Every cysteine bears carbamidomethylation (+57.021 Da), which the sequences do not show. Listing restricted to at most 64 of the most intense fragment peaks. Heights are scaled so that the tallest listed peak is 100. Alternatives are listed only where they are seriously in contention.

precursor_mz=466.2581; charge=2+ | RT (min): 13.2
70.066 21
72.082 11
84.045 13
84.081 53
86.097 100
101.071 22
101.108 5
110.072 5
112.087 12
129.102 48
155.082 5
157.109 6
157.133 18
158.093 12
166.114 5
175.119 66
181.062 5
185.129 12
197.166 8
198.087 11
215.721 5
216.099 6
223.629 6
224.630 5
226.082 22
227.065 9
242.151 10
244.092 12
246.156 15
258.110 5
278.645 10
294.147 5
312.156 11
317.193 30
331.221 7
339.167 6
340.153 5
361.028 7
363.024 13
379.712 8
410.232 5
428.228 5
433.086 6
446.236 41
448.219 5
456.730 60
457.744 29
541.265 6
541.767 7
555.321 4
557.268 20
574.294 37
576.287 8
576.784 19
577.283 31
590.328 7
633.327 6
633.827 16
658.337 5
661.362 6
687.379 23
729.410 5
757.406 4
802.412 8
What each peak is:
175.119,y1
457.744,parent-NH3^2+
70.066,immonium P
158.093,y1-NH3
112.087,immonium R-NH3
72.082,immonium V
157.109,y1-H2O
658.337,b6
555.321,y5
757.406,b7
Interpretation: RGYPPSVR
Conf.: high, 90%
Other candidates: none close
Calculated monoisotopic mass: 930.5035 Da
Mass error: -2.0 ppm
Bond coverage: 3 of 7
Protein match: LexA repressor (lexA, Q0RDY1)
Location: 48-55
Residues the ladder does not order: R1-Y3, P4-S6
Probable co-eluting peptide: QDIQEAAR [z=2] - b2 244.092, y2 246.156, y3 317.193, y4 446.236, y5 574.294, y6 687.379

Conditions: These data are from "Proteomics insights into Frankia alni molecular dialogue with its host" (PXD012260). Taxon: Frankia alni ACN14a. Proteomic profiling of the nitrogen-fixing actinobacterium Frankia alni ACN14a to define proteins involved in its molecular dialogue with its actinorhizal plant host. Conditions of this sample: strain: ACN14a. For digestion, trypsin was used. For these measurements the instrument was Q Exactive.